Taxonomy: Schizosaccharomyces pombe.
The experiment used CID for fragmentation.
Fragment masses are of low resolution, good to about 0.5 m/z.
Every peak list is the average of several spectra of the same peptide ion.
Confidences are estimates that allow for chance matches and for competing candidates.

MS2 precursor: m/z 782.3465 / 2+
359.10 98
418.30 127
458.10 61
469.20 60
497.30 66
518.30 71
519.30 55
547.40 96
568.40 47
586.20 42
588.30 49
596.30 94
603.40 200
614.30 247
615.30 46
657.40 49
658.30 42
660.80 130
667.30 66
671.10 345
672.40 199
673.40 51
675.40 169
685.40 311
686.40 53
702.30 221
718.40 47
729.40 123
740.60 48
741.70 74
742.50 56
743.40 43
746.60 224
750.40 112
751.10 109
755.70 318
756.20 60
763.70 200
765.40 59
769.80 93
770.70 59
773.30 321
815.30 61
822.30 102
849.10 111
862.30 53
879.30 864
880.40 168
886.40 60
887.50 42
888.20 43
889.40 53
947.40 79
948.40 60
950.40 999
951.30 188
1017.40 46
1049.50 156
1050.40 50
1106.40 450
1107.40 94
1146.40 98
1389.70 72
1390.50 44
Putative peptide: GWDVGVAGM[Oxidation]QEGGER (near certain, 99%)
PTMs: oxidation on M9 | Chemical formula: C64H98N20O24S | Theoretical neutral mass: 1562.6784 Da | Cleavages seen: 11 of 14 | Protein match: FK506-binding protein 39 kDa (fkbp39, O74191) | Order not fixed by the main ion series: G1-W2, G12-E14
Interpreted peaks: 418.30 y4, 547.40 y5, 675.40 y6, 822.30 y7, 879.30 y8, 950.40 y9, 1049.50 y10, 1106.40 y11, 603.40 y12^2+, 660.80 y13^2+, 359.10 b3, 458.10 b4, 614.30 b6, 685.40 b7, 889.40 b9, 1017.40 b10, 1146.40 b11, 1389.70 b14, 862.30 y8-17, 497.30 b5-18, 596.30 b6-18, 667.30 b7-18, 586.20 a6, 773.30 precursor-18^2+, 615.30 b6 isotope, 686.40 b7 isotope, 880.40 y8 isotope, 951.30 y9 isotope, 1050.40 y10 isotope, 1107.40 y11 isotope, 1390.50 b14 isotope